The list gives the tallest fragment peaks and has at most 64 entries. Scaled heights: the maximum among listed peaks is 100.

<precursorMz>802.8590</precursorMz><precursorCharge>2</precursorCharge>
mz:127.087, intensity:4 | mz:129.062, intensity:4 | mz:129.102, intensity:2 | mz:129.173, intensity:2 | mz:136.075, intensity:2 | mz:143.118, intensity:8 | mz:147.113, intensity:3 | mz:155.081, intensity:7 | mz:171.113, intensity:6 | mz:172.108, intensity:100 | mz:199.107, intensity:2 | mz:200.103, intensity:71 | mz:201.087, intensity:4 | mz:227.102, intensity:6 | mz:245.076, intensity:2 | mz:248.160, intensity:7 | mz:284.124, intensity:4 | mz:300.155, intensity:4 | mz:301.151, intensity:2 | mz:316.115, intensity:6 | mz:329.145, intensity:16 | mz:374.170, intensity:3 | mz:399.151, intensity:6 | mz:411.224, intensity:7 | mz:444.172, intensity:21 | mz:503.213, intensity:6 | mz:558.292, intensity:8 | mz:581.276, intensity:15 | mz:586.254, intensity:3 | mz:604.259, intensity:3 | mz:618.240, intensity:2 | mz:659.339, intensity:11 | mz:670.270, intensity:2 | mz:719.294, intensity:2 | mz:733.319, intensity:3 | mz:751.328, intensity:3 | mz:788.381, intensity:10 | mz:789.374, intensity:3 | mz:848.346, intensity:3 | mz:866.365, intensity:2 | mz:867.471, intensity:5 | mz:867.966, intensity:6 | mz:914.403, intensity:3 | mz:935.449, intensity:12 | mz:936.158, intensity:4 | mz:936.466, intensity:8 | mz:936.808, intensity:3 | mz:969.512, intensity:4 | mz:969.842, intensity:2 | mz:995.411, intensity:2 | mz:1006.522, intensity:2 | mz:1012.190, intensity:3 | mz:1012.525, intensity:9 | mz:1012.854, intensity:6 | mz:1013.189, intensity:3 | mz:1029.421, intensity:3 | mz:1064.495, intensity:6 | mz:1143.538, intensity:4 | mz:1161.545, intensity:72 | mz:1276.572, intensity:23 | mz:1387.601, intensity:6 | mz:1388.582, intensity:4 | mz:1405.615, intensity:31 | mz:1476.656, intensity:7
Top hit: [Carbamidomethyl]-AAEDPEFETFYTK - probable
Modifications: carbamidomethylation on the N-terminus; Theoretical neutral mass: 1603.7042 Da; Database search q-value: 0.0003
Assigned peaks: 172.108 (a2+), 1161.545 (y9+), 200.103 (b2+), 1405.615 (y11+), 1276.572 (y10+), 444.172 (b4+), 329.145 (b3+), 581.276 (y9++), 935.449 (y7+), 659.339 (y5+), 788.381 (y6+), 558.292 (y4+), 411.224 (y3+), 1476.656 (y12+), 248.160 (y2+), 316.115 (internal AED), 1387.601 (y11-H2O+), 503.213 (internal PEFE), 227.102 (internal PE), 1064.495 (y8+), 1143.538 (y9-H2O+), 1388.582 (y11-NH3+), 201.087 (internal AE), 374.170 (internal PEF), 604.259 (internal PEFET), 147.113 (y1+), 751.328 (internal PEFETF), 1029.421 (b9-H2O+), 245.076 (internal ED), 129.102 (y1-H2O+), 136.075 (immonium Y), 670.270 (b6+), 199.107 (internal PE-CO), 301.151 (a3+)

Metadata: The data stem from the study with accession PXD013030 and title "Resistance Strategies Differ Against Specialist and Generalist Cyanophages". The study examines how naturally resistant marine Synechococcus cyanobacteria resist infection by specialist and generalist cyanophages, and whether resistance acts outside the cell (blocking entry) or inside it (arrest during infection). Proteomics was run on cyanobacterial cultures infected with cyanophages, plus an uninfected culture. Sample conditions: organism: Synechococcus; treatment: uninfected. The digest was prepared with trypsin. Measured on Q Exactive (HCD).